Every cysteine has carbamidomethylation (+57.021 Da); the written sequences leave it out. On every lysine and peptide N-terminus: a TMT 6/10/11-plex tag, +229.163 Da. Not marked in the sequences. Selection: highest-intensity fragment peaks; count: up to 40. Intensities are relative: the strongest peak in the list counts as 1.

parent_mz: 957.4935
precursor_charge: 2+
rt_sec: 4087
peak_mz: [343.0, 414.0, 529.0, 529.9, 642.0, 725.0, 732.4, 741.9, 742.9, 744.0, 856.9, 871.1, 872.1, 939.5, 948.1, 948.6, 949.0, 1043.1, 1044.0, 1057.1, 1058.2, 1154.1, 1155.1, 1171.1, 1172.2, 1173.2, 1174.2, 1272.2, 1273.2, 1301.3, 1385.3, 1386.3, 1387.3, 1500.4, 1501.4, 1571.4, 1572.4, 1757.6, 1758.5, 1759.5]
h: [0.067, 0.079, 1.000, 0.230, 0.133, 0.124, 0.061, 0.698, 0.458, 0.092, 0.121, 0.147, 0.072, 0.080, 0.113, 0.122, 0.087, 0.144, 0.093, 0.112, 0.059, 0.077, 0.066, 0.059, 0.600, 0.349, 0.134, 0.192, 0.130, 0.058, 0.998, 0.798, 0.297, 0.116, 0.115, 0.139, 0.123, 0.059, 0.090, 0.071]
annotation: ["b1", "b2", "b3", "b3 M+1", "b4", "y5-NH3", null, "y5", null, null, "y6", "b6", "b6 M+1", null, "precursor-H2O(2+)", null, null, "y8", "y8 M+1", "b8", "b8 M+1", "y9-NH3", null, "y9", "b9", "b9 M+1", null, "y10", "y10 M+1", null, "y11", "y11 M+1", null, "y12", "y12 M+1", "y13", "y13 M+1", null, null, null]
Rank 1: LAN(+0.98)LTQGEDQYYLR (very strong)
Precursor mass error: -0.5 ppm; Share of listed intensity explained: 80%; Protein: Clusterin (CLU, P10909); Location: 372-385; Organism: Homo sapiens; Precursor neutral mass: 1912.972 Da; Order not shown by the fragments: G7-E8, Q10-R14

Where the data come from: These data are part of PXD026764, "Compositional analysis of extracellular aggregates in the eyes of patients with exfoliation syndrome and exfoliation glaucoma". Sampled organism(s): Homo sapiens. Experimental condition: material: lens capsule; fraction: 21% acetonitrile elution step. Digest: trypsin. The mass spectrometer used was Orbitrap Fusion, with CID as the fragmentation method. MS2 resolution: low (0.5 m/z tolerance).